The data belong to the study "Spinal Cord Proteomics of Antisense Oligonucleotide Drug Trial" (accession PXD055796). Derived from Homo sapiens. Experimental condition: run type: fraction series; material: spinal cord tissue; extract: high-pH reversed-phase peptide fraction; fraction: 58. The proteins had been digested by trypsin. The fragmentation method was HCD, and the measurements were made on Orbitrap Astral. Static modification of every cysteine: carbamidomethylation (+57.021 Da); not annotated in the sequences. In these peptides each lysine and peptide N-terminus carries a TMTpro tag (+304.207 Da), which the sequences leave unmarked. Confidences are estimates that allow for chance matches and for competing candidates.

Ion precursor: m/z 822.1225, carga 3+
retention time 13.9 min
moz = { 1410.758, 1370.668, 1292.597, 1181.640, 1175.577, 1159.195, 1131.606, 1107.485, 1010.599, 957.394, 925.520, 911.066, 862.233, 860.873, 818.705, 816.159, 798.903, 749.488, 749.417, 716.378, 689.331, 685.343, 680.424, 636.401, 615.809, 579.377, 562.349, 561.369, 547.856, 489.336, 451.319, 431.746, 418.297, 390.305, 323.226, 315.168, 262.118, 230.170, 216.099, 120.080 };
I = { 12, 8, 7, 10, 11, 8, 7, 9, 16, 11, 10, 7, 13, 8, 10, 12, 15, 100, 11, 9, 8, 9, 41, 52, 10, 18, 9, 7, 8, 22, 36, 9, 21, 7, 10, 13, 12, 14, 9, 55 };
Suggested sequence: IAFIFNNLSQSNMTQK - 99%
Modified residues: only the fixed ones
Elemental formula: C98[13C]14H180N24[15N]4O31S
Calculated mass: 2463.3441 Da
Precursor error: +0.6 ppm
Intensity explained: 63%
Cleavages seen: 8 of 15
From protein: CCR4-NOT transcription complex subunit 1 (CNOT1, A5YKK6)
Stretches of unproven order: F5-N6, N7-M13
Ions assigned: 120.080 -> imm(F) | 216.099 -> internal SQ | 262.118 -> internal FN | 315.168 -> internal NLS | 390.305 -> a1 | 418.297 -> b1 | 451.319 -> y1 | 489.336 -> b2 | 561.369 -> y2-H2O | 562.349 -> y2-NH3 | 579.377 -> y2 | 636.401 -> b3 | 680.424 -> y3 | 749.488 -> b4 | 1010.599 -> b6